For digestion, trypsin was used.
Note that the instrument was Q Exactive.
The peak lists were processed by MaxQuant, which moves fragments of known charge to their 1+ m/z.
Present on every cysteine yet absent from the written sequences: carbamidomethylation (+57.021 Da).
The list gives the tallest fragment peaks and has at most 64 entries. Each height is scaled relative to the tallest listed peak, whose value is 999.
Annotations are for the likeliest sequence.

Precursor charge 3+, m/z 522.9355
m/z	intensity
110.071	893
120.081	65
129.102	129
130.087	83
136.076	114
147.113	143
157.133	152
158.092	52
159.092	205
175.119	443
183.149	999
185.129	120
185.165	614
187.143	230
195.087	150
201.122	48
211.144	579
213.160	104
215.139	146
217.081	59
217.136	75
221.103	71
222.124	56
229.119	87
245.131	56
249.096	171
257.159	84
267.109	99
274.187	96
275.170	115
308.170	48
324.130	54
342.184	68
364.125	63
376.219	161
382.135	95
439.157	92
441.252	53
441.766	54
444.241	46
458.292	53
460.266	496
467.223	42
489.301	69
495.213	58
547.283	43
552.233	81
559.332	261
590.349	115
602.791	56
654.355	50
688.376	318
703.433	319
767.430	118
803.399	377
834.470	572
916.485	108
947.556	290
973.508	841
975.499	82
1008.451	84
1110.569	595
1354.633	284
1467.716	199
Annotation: y1 +R 175.119 | y2 +V 274.187 | y3 +W 460.266 | y4 +V 559.332 | y5 +E 688.376 | y6 +D 803.399 | y7 +I 916.485 | y8 +G 973.508 | y9 +H 1110.569 | y11 +DE 1354.633 | y12 +L 1467.716 | b2 +VL 213.160 | b9 1008.451 | y1-NH3 158.092 | y2-NH3 257.159 | y3-NH3^2 222.124 | a2 185.165 | internal-HG 195.087 | internal-LD-CO 201.122 | internal-LD 229.119 | internal-EH-H2O 249.096 | internal-EH 267.109 | internal-HGI 308.170 | internal-EHG 324.130 | internal-DEH-H2O 364.125 | internal-DEH 382.135 | internal-DEHG 439.157 | imm H 110.071 | imm W 159.092
Proposed peptide: VLDEHGIDEVWVR
Certainty: very strong, 99%
Lower-ranked matches: none in contention
Monoisotopic mass: 1565.7838 Da; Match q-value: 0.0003; Observed mass: 1565.785 Da; Order not fixed by the main ion series: D3-E4